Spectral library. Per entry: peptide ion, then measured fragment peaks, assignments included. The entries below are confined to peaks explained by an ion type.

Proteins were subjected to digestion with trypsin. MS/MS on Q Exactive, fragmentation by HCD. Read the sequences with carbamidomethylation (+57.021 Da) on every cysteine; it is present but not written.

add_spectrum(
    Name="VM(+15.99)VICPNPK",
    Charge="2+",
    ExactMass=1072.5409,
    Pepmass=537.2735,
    peaks=[
    (84.081, 2354, "imm K-NH3"),
    (86.097, 9999, "imm L/I"),
    (87.056, 590, "imm N"),
    (129.102, 4145, "y1-H2O"),
    (130.086, 1052, "y1-NH3"),
    (147.112, 2928, "y1"),
    (183.112, 1511, "b2-CH4SO"),
    (219.115, 811, "a2"),
    (244.164, 1676, "y2"),
    (247.110, 3894, "b2"),
    (346.178, 1155, "b3"),
    (360.196, 752, "int M(+15.99)VI"),
    (455.260, 1633, "y4"),
    (505.279, 1298, "precursor-CH4SO++"),
    (528.274, 795, "precursor-H2O++"),
    (615.290, 1753, "y5"),
    (728.373, 2553, "y6"),
    (827.442, 3970, "y7"),
    (974.483, 883, "y8")
]
)
Conf.: 90%

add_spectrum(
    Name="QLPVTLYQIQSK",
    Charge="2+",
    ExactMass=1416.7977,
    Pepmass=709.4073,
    peaks=[
    (101.071, 2365, "a1"),
    (129.102, 4279, "y1-H2O"),
    (130.086, 1042, "y1-NH3"),
    (136.075, 3313, "imm Y"),
    (147.112, 2197, "y1"),
    (214.154, 9994, "a2"),
    (224.139, 3073, "b2-H2O"),
    (234.144, 1379, "y2"),
    (242.149, 3962, "b2"),
    (280.165, 1032, "int PVT-H2O"),
    (298.175, 2138, "int PVT"),
    (475.286, 1219, "y4"),
    (588.833, 3698, "y10++"),
    (603.346, 1328, "y5"),
    (766.404, 3879, "y6"),
    (879.489, 1981, "y7"),
    (980.538, 5258, "y8"),
    (1079.605, 1018, "y9"),
    (1176.657, 9999, "y10")
]
)
Conf.: 99%

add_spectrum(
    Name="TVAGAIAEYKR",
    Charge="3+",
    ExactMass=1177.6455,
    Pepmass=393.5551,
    peaks=[
    (84.045, 369, "imm E-H2O"),
    (84.081, 292, "imm K-NH3"),
    (86.097, 9999, "imm L/I"),
    (136.075, 643, "imm Y"),
    (173.128, 4984, "a2"),
    (175.118, 1513, "y1"),
    (200.102, 970, "int AGA"),
    (201.122, 1128, "b2"),
    (333.680, 453, "y5++"),
    (390.222, 638, "y6++"),
    (454.251, 727, "y8++"),
    (466.278, 513, "y3"),
    (489.771, 1374, "y9++"),
    (595.318, 712, "y4"),
    (666.354, 2766, "y5"),
    (779.436, 521, "y6")
]
)
Conf.: 99%

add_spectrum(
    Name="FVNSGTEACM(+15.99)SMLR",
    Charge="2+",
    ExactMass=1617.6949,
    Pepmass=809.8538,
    peaks=[
    (120.081, 7836, "imm F"),
    (174.086, 749, "int NS-CO"),
    (175.118, 3816, "y1"),
    (202.081, 2282, "int NS"),
    (219.148, 9999, "a2"),
    (247.143, 5375, "b2"),
    (288.201, 1428, "y2"),
    (361.186, 3191, "b3"),
    (419.240, 802, "y3"),
    (448.216, 900, "b4"),
    (506.274, 1440, "y4"),
    (577.241, 710, "y10-H2O++"),
    (653.307, 1676, "y5"),
    (677.780, 2619, "y12-H2O++"),
    (686.782, 1329, "y12++"),
    (749.341, 1304, "y6-CH4SO"),
    (800.847, 748, "precursor-H2O++"),
    (801.345, 1669, "precursor-NH3++"),
    (813.337, 3903, "y6"),
    (820.378, 1540, "y7-CH4SO"),
    (884.375, 5297, "y7"),
    (949.419, 1517, "y8-CH4SO"),
    (1013.417, 4211, "y8"),
    (1050.464, 1022, "y9-CH4SO"),
    (1107.489, 1587, "y10-CH4SO"),
    (1114.462, 2883, "y9"),
    (1153.464, 840, "y10-H2O"),
    (1171.484, 5336, "y10"),
    (1194.520, 1583, "y11-CH4SO"),
    (1240.512, 912, "y11-H2O"),
    (1258.517, 3921, "y11"),
    (1308.563, 2033, "y12-CH4SO"),
    (1355.535, 739, "y12-NH3"),
    (1372.562, 5224, "y12")
]
)
Conf.: 98%